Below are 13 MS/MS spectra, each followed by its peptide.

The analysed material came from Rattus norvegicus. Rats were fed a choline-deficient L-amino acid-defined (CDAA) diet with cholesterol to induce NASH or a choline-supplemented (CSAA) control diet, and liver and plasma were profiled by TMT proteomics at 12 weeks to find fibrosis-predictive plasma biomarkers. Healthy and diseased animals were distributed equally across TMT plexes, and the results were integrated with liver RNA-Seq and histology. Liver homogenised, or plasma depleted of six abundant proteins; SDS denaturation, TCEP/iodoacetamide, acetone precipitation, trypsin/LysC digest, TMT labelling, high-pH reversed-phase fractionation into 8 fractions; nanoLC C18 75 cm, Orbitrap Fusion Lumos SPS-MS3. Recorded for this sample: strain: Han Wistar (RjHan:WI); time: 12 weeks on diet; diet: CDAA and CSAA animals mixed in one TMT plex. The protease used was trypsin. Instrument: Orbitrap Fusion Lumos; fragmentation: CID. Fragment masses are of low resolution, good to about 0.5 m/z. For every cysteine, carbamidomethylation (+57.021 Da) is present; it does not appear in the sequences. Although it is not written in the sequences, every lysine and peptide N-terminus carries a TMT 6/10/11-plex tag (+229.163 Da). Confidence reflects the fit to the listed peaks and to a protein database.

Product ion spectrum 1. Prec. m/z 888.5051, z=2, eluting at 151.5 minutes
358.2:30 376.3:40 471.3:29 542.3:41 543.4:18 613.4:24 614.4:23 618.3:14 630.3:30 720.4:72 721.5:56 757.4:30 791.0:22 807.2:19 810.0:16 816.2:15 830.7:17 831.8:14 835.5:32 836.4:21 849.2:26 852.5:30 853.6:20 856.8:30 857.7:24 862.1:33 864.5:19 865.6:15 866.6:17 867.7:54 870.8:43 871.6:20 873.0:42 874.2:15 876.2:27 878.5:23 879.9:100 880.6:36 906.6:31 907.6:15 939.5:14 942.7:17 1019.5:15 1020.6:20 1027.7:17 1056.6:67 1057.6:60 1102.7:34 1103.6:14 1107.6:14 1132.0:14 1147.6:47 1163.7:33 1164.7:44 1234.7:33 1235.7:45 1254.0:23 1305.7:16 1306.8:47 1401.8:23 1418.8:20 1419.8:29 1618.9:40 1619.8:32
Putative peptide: QLAAGSIADCLAK [99%]
Cleavages seen: 9 of 12
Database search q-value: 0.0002
From protein: Plasminogen (Plg, Q01177)
Taxon: Rattus norvegicus
Measured neutral mass: 1774.996 Da
Fragment annotation:
358.2 → b(1)
376.3 → y(1)
471.3 → b(2)
542.3 → b(3)
613.4 → b(4)
618.3 → y(10)²⁺
720.4 → y(4)
757.4 → b(6)
835.5 → y(5)
836.4 → y(5) M+1
852.5 → b(7)-H2O
853.6 → b(7)-H2O M+1
906.6 → y(6)
907.6 → y(6) M+1
1019.5 → y(7)
1056.6 → b(9)
1163.7 → y(9)
1234.7 → y(10)
1305.7 → y(11)
1401.8 → y(12)-NH3
1418.8 → y(12)

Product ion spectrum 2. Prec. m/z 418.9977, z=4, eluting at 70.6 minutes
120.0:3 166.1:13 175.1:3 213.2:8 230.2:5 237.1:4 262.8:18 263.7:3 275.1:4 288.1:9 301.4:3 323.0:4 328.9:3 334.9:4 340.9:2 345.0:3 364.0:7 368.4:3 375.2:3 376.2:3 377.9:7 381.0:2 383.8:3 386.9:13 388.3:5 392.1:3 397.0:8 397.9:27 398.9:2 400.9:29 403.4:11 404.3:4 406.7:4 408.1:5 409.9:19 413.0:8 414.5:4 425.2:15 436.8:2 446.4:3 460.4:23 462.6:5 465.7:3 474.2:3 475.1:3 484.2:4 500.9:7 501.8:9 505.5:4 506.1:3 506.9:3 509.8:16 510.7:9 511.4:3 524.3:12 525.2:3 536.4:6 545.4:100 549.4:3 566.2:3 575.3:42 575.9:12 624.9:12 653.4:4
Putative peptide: SASSKTEVHIR [99%]
Cleavages seen: 7 of 10
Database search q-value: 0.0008
From protein: Cytosol aminopeptidase (Lap3, Q68FS4)
Taxon: Rattus norvegicus
Measured neutral mass: 1671.962 Da
Fragment annotation:
175.1 → y(1)
213.2 → y(3)²⁺
262.8 → y(4)²⁺
288.1 → y(2)
388.3 → b(2)
425.2 → y(3)
460.4 → b(5)²⁺
501.8 → b(6)-H2O²⁺
524.3 → y(4)
525.2 → y(4) M+1
575.3 → b(7)²⁺
624.9 → b(8)²⁺
653.4 → y(5)

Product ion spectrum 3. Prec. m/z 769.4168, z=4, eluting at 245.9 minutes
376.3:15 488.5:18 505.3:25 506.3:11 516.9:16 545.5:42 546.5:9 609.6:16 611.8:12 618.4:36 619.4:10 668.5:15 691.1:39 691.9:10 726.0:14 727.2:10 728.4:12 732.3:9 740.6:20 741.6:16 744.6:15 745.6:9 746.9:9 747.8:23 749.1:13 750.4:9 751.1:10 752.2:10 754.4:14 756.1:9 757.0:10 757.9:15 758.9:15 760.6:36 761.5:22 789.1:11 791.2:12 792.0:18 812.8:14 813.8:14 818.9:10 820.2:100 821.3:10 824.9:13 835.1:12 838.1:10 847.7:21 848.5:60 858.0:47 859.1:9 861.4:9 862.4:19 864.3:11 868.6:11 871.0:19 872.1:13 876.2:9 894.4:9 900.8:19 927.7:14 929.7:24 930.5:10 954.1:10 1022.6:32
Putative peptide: SGTTWMSEILDMIYQGGKLEK [99%]
Cleavages seen: 8 of 20
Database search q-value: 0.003
From protein: Sulfotransferase 1A1 (Sult1a1, P17988)
Taxon: Rattus norvegicus
Measured neutral mass: 3073.638 Da
Fragment annotation:
376.3 → y(1)
505.3 → y(2)
506.3 → y(2) M+1
545.5 → y(6)²⁺
618.4 → y(3)
619.4 → y(3) M+1
668.5 → b(10)²⁺
691.1 → y(8)²⁺
726.0 → b(11)²⁺
929.7 → b(14)²⁺

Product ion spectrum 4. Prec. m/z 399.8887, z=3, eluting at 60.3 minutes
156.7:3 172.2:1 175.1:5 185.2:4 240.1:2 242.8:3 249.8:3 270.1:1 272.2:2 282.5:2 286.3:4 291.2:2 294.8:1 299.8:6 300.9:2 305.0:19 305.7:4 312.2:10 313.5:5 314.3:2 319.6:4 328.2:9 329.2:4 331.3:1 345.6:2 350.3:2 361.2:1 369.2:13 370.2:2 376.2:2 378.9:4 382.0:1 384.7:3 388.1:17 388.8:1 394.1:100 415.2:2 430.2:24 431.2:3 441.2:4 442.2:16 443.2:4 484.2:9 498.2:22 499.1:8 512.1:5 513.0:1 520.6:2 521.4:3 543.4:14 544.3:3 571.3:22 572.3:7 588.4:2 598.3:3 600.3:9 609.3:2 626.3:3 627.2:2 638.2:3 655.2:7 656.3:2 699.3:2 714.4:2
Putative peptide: TVLGNDGHR [99%]
Cleavages seen: 7 of 8
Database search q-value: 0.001
Measured neutral mass: 1196.644 Da
Fragment annotation:
175.1 → y(1)
299.8 → y(5)²⁺
312.2 → y(2)
328.2 → y(6)²⁺
369.2 → y(3)
370.2 → y(3) M+1
384.7 → y(7)²⁺
394.1 → precursor-H2O³⁺
430.2 → b(2)
431.2 → b(2) M+1
484.2 → y(4)
543.4 → b(3)
544.3 → b(3) M+1
598.3 → y(5)
600.3 → b(4)
638.2 → y(6)-NH3
655.2 → y(6)
656.3 → y(6) M+1

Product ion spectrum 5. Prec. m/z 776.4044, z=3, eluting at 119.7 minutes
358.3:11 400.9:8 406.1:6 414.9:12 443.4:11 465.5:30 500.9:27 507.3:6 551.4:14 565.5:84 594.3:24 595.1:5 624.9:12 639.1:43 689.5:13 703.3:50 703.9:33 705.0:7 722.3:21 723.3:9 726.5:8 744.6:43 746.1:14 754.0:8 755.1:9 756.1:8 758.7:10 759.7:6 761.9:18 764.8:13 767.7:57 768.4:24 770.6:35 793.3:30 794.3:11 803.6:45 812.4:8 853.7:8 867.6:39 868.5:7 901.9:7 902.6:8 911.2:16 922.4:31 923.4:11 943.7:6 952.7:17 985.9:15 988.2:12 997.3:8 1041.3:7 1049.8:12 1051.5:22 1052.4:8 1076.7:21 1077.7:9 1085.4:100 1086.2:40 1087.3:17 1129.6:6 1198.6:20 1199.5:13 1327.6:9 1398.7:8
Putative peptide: QKLTAEFEEAQSTACR [99%]
Cleavages seen: 13 of 15
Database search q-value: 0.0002
From protein: Ribosome-binding protein 1 (Rrbp1, F1M853)
Taxon: Rattus norvegicus
Measured neutral mass: 2326.191 Da
Fragment annotation:
358.3 → b(1) or b(2)²⁺
406.1 → y(3)
414.9 → b(3)²⁺
465.5 → b(4)²⁺
500.9 → b(5)²⁺
507.3 → y(4)
565.5 → b(6)²⁺
594.3 → y(5)
595.1 → y(5) M+1
639.1 → b(7)²⁺
703.3 → b(8)²⁺
722.3 → y(6)
723.3 → y(6) M+1
767.7 → b(9)²⁺
770.6 → precursor-H2O³⁺
793.3 → y(7)
794.3 → y(7) M+1
803.6 → b(10)²⁺
867.6 → b(11)²⁺
911.2 → b(12)²⁺
922.4 → y(8)
923.4 → y(8) M+1
952.7 → b(13)-H2O²⁺
985.9 → y(15)²⁺
988.2 → b(14)-H2O²⁺
997.3 → b(14)²⁺
1051.5 → y(9)
1052.4 → y(9) M+1
1129.6 → b(6)
1198.6 → y(10)
1199.5 → y(10) M+1
1327.6 → y(11)
1398.7 → y(12)

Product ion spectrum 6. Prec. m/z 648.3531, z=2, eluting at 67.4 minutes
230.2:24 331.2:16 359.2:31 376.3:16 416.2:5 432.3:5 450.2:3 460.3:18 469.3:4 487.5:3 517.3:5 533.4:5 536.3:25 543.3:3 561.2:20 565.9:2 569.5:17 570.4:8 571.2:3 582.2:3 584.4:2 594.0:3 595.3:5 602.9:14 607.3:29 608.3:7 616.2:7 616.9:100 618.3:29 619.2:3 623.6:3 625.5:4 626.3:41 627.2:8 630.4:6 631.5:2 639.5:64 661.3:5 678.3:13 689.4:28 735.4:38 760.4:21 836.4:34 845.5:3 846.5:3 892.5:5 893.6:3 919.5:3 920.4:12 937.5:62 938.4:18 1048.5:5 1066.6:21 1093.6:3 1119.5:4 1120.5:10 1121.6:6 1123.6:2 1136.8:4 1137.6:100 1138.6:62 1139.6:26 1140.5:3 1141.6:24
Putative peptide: ETTGAACK [99%]
Cleavages seen: 7 of 7
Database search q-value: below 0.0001
From protein: Glutathione S-transferase kappa 1 (Gstk1, P24473)
Taxon: Rattus norvegicus
Measured neutral mass: 1294.692 Da
Fragment annotation:
331.2 → a(1)
359.2 → b(1)
376.3 → y(1)
432.3 → a(2)
460.3 → b(2)
469.3 → y(7)²⁺
533.4 → a(3)
536.3 → y(2)
543.3 → b(3)-H2O
561.2 → b(3)
607.3 → y(3)
608.3 → y(3) M+1
618.3 → b(4)
619.2 → b(4) M+1
639.5 → precursor-H2O²⁺
678.3 → y(4)
689.4 → b(5)
735.4 → y(5)
760.4 → b(6)
836.4 → y(6)
892.5 → a(7)
919.5 → y(7)-H2O
920.4 → b(7)
937.5 → y(7)
938.4 → y(7) M+1

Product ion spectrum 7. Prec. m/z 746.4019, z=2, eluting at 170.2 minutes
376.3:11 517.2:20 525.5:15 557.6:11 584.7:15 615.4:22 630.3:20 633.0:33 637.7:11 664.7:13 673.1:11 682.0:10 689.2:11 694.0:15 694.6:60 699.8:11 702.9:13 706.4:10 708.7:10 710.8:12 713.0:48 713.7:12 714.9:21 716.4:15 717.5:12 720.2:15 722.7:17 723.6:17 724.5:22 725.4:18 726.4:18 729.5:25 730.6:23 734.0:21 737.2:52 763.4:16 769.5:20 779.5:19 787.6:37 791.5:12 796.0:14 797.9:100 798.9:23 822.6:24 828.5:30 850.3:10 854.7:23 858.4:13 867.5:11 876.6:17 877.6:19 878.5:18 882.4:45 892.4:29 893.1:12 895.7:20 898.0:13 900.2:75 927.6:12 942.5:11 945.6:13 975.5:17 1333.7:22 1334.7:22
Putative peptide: GTELDLSWVSR [90%]
Cleavages seen: 4 of 10
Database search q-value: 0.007
From protein: deoxyribose-phosphate aldolase (Dera, F1M1H0)
Taxon: Rattus norvegicus
Measured neutral mass: 1490.789 Da
Fragment annotation:
517.2 → b(3)
630.3 → b(4)
737.2 → precursor-H2O²⁺
858.4 → b(6)
927.6 → b(7)-H2O
945.6 → b(7)
975.5 → y(8)

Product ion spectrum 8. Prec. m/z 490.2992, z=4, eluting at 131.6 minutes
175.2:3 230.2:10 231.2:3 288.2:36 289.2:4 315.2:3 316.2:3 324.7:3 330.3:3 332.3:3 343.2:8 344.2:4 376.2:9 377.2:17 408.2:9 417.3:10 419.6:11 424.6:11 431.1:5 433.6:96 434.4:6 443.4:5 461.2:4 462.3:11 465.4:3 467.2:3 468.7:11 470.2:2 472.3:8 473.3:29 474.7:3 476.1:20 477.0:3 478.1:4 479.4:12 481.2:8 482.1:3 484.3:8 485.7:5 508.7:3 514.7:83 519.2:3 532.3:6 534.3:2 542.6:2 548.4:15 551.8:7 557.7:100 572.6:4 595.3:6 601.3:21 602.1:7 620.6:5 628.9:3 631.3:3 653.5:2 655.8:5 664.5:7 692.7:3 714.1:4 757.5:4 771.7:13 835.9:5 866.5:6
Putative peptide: KLDRLTAAVDELR [99%]
Cleavages seen: 7 of 12
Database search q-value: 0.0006
From protein: Peroxisomal trans-2-enoyl-CoA reductase (Pecr, Q9WVK3)
Taxon: Rattus norvegicus
Measured neutral mass: 1957.168 Da
Fragment annotation:
175.2 → y(1)
288.2 → y(2)
408.2 → b(3)²⁺
417.3 → y(3)
419.6 → b(7)³⁺
514.7 → b(10)³⁺
532.3 → y(4)
557.7 → b(11)³⁺
631.3 → y(5)
664.5 → b(8)²⁺
714.1 → b(9)²⁺
771.7 → b(10)²⁺

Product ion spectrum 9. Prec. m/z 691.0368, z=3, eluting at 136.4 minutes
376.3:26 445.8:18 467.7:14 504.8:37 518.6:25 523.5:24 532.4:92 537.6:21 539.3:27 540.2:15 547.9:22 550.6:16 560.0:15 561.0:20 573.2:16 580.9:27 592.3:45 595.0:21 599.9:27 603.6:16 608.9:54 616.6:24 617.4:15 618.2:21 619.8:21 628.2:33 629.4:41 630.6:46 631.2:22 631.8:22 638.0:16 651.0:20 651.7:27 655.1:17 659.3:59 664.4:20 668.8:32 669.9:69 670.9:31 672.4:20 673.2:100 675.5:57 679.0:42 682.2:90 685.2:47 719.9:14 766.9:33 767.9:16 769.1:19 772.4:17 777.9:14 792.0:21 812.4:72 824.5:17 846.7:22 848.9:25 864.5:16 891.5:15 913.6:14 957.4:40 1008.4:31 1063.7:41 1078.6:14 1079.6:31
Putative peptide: RTNWFEPVGSEYK [98%]
Cleavages seen: 6 of 12
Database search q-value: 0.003
From protein: Dimethylglycine dehydrogenase, mitochondrial (Dmgdh, A0A0G2K9Y2)
Taxon: Rattus norvegicus
Measured neutral mass: 2070.089 Da
Fragment annotation:
376.3 → y(1)
504.8 → y(7)²⁺
532.4 → b(6)²⁺
539.3 → y(2)
580.9 → b(7)²⁺
630.6 → b(8)²⁺
659.3 → b(9)²⁺
685.2 → precursor-H2O³⁺
766.9 → b(11)²⁺
812.4 → y(5)
848.9 → b(12)²⁺
1008.4 → y(7)
1063.7 → b(6)

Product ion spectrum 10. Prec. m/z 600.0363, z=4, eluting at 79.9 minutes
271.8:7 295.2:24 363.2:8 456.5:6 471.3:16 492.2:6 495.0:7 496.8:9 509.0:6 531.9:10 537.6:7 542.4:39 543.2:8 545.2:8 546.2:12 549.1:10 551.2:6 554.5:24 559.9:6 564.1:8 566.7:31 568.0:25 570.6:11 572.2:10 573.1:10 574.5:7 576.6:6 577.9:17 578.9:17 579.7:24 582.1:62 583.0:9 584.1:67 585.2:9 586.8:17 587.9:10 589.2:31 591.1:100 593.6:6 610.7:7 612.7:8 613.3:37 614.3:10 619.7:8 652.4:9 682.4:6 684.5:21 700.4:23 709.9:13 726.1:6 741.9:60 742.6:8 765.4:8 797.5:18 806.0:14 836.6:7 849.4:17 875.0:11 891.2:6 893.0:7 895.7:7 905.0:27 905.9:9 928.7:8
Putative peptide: QLAASSQDM(+15.99)IDHEHPESTR [99%]
Cleavages seen: 14 of 18
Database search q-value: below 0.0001
From protein: Spectrin beta chain, non-erythrocytic 2 (Sptbn2, Q9QWN8)
Taxon: Rattus norvegicus
Measured neutral mass: 2396.116 Da
Fragment annotation:
295.2 → y(5)²⁺
363.2 → y(3)
471.3 → b(2)
492.2 → y(4)
496.8 → y(8)²⁺
542.4 → b(3)
543.2 → b(3) M+1
554.5 → y(9)²⁺
566.7 → y(14)³⁺
589.2 → y(5) or b(9)²⁺
610.7 → y(10)²⁺
613.3 → b(4)
614.3 → b(4) M+1
682.4 → b(5)-H2O
684.5 → y(11)²⁺
700.4 → b(5)
741.9 → y(12)²⁺
806.0 → y(13)²⁺
836.6 → b(13)²⁺
849.4 → y(14)²⁺
893.0 → y(15)²⁺
905.0 → b(14)²⁺

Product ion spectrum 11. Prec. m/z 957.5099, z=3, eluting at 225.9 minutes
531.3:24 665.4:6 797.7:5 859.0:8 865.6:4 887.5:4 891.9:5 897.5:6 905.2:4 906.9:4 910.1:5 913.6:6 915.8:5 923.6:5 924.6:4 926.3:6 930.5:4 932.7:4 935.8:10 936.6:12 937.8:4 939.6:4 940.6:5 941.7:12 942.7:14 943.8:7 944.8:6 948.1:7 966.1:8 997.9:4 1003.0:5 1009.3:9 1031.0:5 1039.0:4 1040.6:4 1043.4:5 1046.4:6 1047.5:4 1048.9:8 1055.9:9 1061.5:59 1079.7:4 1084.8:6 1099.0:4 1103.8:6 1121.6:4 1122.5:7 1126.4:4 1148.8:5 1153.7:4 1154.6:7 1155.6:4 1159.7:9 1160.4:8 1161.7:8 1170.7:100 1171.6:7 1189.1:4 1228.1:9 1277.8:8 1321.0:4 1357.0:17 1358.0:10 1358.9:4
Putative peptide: WDPFYSEILGRPTTLAETMGK [99%]
Cleavages seen: 9 of 20
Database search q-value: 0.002
Measured neutral mass: 2869.508 Da
Fragment annotation:
531.3 → b(2)
665.4 → y(4)
859.0 → y(14)²⁺
865.6 → y(6)
923.6 → y(15)²⁺
1048.9 → y(17)²⁺
1061.5 → y(8)-H2O
1079.7 → y(8)
1103.8 → b(17)²⁺
1154.6 → b(7)
1155.6 → b(7) M+1
1170.7 → y(19)²⁺
1228.1 → y(20)²⁺
1277.8 → y(10)

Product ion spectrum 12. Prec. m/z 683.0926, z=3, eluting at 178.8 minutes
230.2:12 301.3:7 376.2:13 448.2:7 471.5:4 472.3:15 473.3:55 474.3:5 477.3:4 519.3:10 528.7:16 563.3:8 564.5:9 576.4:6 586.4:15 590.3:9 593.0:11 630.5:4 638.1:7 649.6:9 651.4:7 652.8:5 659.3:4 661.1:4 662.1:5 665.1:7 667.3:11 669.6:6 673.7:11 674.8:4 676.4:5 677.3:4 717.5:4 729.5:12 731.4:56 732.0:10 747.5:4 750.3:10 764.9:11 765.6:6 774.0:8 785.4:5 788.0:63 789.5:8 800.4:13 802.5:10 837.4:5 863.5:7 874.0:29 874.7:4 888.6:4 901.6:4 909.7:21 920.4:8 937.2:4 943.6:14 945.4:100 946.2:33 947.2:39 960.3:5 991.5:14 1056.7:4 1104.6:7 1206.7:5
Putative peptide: AFAACLGAIKLPK [99%]
Cleavages seen: 12 of 12
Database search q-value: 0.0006
From protein: Formimidoyltransferase-cyclodeaminase (Ftcd, O88618)
Taxon: Rattus norvegicus
Measured neutral mass: 2046.256 Da
Fragment annotation:
301.3 → b(1)
376.2 → y(1)
448.2 → b(2)
472.3 → y(4)²⁺
473.3 → y(2)
474.3 → y(2) M+1
519.3 → b(3)
564.5 → y(6)²⁺
586.4 → y(3)
590.3 → b(4)
593.0 → y(7)²⁺
649.6 → y(8)²⁺
729.5 → y(9)²⁺
731.4 → b(10)²⁺
750.3 → b(5)
764.9 → y(10)²⁺
788.0 → b(11)²⁺
800.4 → y(11)²⁺
863.5 → b(6)
874.0 → y(12)²⁺
920.4 → b(7)
943.6 → y(4)
991.5 → b(8)
1056.7 → y(5)
1104.6 → b(9)

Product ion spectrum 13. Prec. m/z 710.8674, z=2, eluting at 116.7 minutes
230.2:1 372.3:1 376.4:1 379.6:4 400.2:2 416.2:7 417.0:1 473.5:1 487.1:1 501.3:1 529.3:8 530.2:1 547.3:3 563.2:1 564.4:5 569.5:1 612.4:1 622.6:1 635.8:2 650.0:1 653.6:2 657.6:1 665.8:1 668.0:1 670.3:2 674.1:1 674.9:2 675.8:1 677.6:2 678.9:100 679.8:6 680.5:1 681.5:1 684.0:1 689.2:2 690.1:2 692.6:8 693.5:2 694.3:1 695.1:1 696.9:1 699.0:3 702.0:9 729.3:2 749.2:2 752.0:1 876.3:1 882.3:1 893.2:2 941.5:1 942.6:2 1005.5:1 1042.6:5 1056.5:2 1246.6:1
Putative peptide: AGEIEM(+15.99)ELQR [90%]
Cleavages seen: 2 of 9
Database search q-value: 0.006
From protein: alanine transaminase (Gpt2, A0A0G2JV84)
Taxon: Rattus norvegicus
Measured neutral mass: 1419.720 Da
Fragment annotation:
416.2 → y(3)
702.0 → precursor-H2O²⁺
729.3 → b(5)